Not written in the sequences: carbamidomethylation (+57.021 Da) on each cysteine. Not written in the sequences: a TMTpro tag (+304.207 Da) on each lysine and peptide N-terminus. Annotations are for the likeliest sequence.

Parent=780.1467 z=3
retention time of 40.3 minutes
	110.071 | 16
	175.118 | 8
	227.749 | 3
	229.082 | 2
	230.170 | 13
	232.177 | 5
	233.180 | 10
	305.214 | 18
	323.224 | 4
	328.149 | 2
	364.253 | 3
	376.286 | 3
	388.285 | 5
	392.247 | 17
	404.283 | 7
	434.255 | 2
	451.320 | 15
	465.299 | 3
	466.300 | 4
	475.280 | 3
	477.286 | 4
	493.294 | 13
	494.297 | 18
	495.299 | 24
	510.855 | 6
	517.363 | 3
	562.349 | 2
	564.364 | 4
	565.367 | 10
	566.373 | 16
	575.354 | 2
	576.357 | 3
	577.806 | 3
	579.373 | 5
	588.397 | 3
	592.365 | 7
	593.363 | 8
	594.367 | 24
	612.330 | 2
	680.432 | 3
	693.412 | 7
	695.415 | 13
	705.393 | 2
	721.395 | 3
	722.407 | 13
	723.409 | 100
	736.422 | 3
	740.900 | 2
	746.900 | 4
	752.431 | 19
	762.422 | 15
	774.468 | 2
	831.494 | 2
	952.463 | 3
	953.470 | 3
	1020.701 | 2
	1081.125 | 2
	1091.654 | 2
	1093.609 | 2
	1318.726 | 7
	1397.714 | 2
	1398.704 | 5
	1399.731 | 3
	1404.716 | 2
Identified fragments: y1 (451.320), y2 (579.373), y7 (1093.609), y9 (1318.726), b1 (404.283), b2 (517.363), b3 (588.397), b4 (1020.701), b4(2+) (510.855), b7(2+) (680.432), y2-NH3 (562.349), a1 (376.286), prec-NH3(3+) (774.468), whole tag (305.214)
Top candidate: VLAKPQNTAEVQK
Probability correct: 90%
PTMs: only the fixed ones
Formula: C86[13C]21H183N21[15N]6O29
Theoretical neutral mass: 2337.4202 Da
Precursor error: -0.8 ppm
Cleavages seen: 8 of 12
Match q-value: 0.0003
Protein: Poliovirus receptor (PVR, P15151)
Position in protein: 141-153
Organism: Homo sapiens
Measured neutral mass: 2337.418 Da
Stretches of unproven order: P5-Q6, T8-V11

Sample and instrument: Organism(s): Homo sapiens. The study extends TMTpro isobaric tagging to a 35-plex set by adding deuterium-containing reporter variants, normalising non-deuterated and deuterated channels as separate sub-plexes joined by a bridge channel. The approach was applied to compare protein expression between human cell lines and to a cysteine chemoproteomics experiment for compounds binding Pin1 cysteine-113. Proteolysis was carried out with trypsin. MS/MS fragmentation: HCD.